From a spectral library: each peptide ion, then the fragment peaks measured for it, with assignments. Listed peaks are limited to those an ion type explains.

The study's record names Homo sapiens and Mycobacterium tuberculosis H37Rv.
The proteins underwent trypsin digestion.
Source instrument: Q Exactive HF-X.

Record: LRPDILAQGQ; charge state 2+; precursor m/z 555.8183
101.0710 100 imm. Q
130.0500 55 y(1)-NH3
147.0760 85 y(1)
187.0710 85 y(2)-NH3
204.0980 92 y(2)
253.1650 42 b(2)-NH3
482.2720 44 b(4)
595.3570 64 b(5)
708.4400 96 b(6)
779.4770 77 b(7)
879.5360 36 a(8)
907.5320 95 b(8)
964.5580 34 b(9)
Assignment confidence: high, 99%

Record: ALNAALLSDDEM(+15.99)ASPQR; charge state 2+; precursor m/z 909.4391
157.1330 38 a(2)
175.1190 32 y(1)
185.1280 23 b(2)
257.1240 40 NAA internal
299.1710 42 b(3)
370.2080 55 b(4)
400.2290 77 y(3)
424.2190 54 b(5)-NH3
441.2450 66 b(5)
487.2630 29 y(4)
537.3020 30 b(6)-NH3
554.3300 50 b(6)
770.3750 20 y(7)-CH4SO
1064.4270 35 y(9)
1087.4630 83 y(10)-CH4SO
1151.4630 100 y(10)
1200.5470 70 y(11)-CH4SO
1264.5450 64 y(11)
1313.6331 40 y(12)-CH4SO
1377.6270 47 y(12)
Assignment confidence: high, 99%

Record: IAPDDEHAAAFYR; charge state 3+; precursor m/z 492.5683
110.0710 83 imm. H
120.0810 51 imm. F
136.0760 100 imm. Y
157.1330 54 a(2)
175.1190 62 y(1)
185.1280 30 b(2)
418.2140 18 y(7)(2+)
431.1940 22 y(11)(3+)
457.1570 16 PDDE internal
556.2860 19 y(4)
597.7630 21 y(10)(2+)
598.2640 21 y(10)(2+) 13C
627.3240 42 y(5)
646.2880 36 y(11)(2+)
698.3610 47 y(6)
835.4200 24 y(7)
Assignment confidence: high, 99%

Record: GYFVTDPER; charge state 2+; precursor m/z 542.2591
120.0810 100 imm. F
136.0760 49 imm. Y
175.1190 39 y(1)
193.0970 49 a(2)
201.1230 12 VT internal
213.0870 7 DP internal
219.1490 19 FV-CO internal
221.0920 25 b(2)
247.1440 10 FV internal
368.1610 20 b(3)
401.2140 89 y(3)
617.2870 45 y(5)
716.3560 29 y(6)
863.4230 24 y(7)
Assignment confidence: high, 98%

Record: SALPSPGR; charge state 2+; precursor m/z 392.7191
112.0870 2 imm. R-NH3
131.0820 15 a(2)
155.0810 2 PG internal
157.0970 5 PS-CO internal
158.0920 3 y(1)-NH3
159.0760 28 b(2)
175.1190 12 y(1)
185.0920 10 PS internal
211.1440 2 LP internal
257.1430 25 y(5)(2+)
272.1600 5 b(3)
312.1670 7 y(3)-NH3
313.6830 2 y(6)(2+)
329.1930 24 y(3)
398.2150 2 y(4)-H2O
416.2240 12 y(4)
495.2670 8 y(5)-H2O
513.2780 100 y(5)
626.3610 4 y(6)
Assignment confidence: high, 98%

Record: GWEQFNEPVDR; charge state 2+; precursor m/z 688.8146
101.0710 40 imm. Q
102.0550 17 imm. E
120.0810 50 imm. F
159.0920 27 imm. W
175.1190 100 y(1)
216.1140 32 a(2)
244.1080 67 b(2)
290.1460 21 y(2)
486.2680 61 y(4)
615.3070 33 y(5)
729.3520 34 y(6)
876.4230 35 y(7)
1004.4800 32 y(8)
1133.5240 29 y(9)
Assignment confidence: high, 99%